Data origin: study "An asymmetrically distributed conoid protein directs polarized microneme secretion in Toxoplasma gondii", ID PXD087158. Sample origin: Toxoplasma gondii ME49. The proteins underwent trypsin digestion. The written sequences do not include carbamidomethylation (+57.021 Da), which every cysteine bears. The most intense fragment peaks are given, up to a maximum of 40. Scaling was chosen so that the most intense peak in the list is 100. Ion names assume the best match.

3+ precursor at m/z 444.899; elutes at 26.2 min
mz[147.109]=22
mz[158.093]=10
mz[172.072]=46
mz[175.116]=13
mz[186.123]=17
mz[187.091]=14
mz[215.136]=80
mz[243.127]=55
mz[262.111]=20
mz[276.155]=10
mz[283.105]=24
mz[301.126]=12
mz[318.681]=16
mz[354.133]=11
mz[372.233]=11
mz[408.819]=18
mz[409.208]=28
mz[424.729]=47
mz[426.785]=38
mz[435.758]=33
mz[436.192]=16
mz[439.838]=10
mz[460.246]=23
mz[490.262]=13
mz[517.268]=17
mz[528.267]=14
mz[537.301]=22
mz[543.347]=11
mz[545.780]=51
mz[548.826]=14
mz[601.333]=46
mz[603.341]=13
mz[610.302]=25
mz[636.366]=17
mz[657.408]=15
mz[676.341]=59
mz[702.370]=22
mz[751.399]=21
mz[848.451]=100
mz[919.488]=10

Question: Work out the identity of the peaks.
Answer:
- 172.072: int GN
- 215.136: a(2)
- 409.208: y(3)
- 424.729: y(7)++
- 460.246: y(8)++
- 490.262: int DVKF
- 517.268: y(9)++
- 537.301: y(4)
- 545.780: y(10)++
- 610.302: y(11)++
- 636.366: y(5)
- 751.399: y(6)
- 848.451: y(7)
- 919.488: y(8)

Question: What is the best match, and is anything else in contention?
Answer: LEGNAPDVKFDK, confident

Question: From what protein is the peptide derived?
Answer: Pyridine nucleotide-disulfide oxidoreductase domain-containing protein (TGME49_207620, A0A125YZL8), residues 322 to 333.

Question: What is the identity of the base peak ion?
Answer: For m/z 848.451, the assignment is y(7): the last 7 residues (PDVKFDK), charge 1+.

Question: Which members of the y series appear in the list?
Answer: y3, y4, y5, y6, y7, y8, y9, y10 and y11.

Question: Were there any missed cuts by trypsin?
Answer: Uncut after K9; total 1.